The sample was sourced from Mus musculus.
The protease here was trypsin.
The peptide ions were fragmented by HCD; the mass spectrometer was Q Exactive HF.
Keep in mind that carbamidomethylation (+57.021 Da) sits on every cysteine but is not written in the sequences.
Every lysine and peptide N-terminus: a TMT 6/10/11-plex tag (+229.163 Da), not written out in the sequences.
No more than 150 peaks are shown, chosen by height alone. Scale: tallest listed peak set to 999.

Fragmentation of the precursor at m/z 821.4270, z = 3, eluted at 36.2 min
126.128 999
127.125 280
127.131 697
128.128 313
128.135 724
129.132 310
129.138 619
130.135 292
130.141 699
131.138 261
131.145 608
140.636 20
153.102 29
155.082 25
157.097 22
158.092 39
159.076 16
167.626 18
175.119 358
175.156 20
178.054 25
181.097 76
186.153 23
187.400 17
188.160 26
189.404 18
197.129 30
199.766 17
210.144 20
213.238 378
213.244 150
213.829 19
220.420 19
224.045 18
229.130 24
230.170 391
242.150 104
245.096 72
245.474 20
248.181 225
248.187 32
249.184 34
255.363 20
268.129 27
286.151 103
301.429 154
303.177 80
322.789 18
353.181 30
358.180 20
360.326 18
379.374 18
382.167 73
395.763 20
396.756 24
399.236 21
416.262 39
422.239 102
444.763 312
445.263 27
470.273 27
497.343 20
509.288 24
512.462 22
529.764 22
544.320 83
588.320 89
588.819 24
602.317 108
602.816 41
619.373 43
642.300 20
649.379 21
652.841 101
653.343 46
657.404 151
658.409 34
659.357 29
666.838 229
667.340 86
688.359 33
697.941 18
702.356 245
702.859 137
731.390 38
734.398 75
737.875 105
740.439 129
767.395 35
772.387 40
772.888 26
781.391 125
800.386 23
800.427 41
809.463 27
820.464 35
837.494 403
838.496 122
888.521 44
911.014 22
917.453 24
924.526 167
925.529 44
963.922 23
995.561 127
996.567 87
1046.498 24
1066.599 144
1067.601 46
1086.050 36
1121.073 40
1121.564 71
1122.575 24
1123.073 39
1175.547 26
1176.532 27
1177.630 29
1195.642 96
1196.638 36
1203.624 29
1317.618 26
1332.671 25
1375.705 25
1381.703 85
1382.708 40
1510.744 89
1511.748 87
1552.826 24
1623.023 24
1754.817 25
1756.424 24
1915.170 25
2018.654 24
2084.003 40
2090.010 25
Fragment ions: tag reporter at 126.13 | tag reporter at 127.13 | tag reporter at 127.13 | tag reporter at 128.13 | tag reporter at 128.14 | tag reporter at 129.13 | tag reporter at 129.14 | tag reporter at 130.14 | tag reporter at 130.14 | tag reporter at 131.14 | tag reporter at 131.15 | y1-NH3 at 158.09 | y1 at 175.12 | tag ion at 230.17 | y2-NH3 at 286.15 | y2 at 303.18 | int(PM(+15.99)L) at 358.18 | y3-NH3 at 399.24 | y3 at 416.26 | b4++ at 444.76 | b4++ M+1 at 445.26 | b5++ at 509.29 | y4 at 544.32 | b7++ at 602.32 | b7++ M+1 at 602.82 | y5 at 657.40 | y5 M+1 at 658.41 | b8++ at 666.84 | b8++ M+1 at 667.34 | b9++ at 702.36 | b9++ M+1 at 702.86 | b10++ at 737.88 | y6-CH4SO at 740.44 | b11-H2O++ at 772.39 | b11-H2O++ M+1 at 772.89 | b11++ at 781.39 | y7-CH4SO at 837.49 | y7-CH4SO M+1 at 838.50 | b4 at 888.52 | y8-CH4SO at 924.53 | y8-CH4SO M+1 at 925.53 | y9-CH4SO at 995.56 | y9-CH4SO M+1 at 996.57 | y10-CH4SO at 1066.60 | y10-CH4SO M+1 at 1067.60 | y11-CH4SO at 1195.64 | y11-CH4SO M+1 at 1196.64 | b7 at 1203.62 | b8 at 1332.67 | y13-CH4SO at 1381.70 | y13-CH4SO M+1 at 1382.71 | y14-CH4SO at 1510.74 | y14-CH4SO M+1 at 1511.75 | y16-CH4SO at 1754.82
Possible peptides: {"GKEDEGEEAASPM(+15.99)LQIQR": "very high, 99%"}
Mods: oxidation on M13 | Matched intensity: 75% | Cleavages seen: 12 of 17 | From protein: Cytoplasmic dynein 1 heavy chain 1 (Dync1h1, Q9JHU4) | Position in protein: 2398-2415 | Organism: Mus musculus | Neutral mass: 2461.259 Da